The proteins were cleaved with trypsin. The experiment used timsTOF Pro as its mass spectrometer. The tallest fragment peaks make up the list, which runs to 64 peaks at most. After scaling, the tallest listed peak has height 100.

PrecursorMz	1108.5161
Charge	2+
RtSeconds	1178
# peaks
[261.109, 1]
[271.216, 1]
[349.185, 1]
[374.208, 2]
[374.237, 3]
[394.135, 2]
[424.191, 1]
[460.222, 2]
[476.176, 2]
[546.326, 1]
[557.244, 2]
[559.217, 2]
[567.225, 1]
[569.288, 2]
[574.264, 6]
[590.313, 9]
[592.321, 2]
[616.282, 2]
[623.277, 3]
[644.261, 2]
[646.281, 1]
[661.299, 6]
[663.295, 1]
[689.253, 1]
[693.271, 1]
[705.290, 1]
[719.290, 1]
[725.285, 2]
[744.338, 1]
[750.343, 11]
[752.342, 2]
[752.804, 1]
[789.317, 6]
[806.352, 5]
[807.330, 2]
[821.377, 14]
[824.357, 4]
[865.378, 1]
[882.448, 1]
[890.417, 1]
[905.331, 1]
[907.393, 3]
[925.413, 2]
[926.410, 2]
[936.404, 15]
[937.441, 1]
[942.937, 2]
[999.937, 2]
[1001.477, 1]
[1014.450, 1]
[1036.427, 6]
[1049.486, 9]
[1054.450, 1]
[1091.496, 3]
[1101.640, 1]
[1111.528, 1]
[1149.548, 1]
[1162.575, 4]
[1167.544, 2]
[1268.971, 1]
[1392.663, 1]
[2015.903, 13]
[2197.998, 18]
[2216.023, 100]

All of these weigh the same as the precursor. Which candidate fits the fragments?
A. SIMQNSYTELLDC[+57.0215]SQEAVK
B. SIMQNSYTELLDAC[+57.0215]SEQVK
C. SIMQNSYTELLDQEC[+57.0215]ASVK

The peptide is SIMQNSYTELLDAC[+57.0215]SEQVK (B). Count the b and y ions that match: 14 for A, 17 for B and 14 for C.

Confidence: 0.99
Matched peaks: 374.237 -> y3, 590.313 -> y5, 750.343 -> y6, 821.377 -> y7, 936.404 -> y8, 1049.486 -> y9, 1162.575 -> y10, 1392.663 -> y12, 942.937 -> y16++, 2015.903 -> y17, 460.222 -> b4, 574.264 -> b5, 661.299 -> b6, 824.357 -> b7, 925.413 -> b8, 1054.450 -> b9, 1167.544 -> b10, 999.937 -> y17-NH3++, 557.244 -> b5-NH3, 644.261 -> b6-NH3, 806.352 -> b7-H2O, 807.330 -> b7-NH3, 907.393 -> b8-H2O, 1036.427 -> b9-H2O, 2216.023 -> prec, 926.410 -> b8 isotope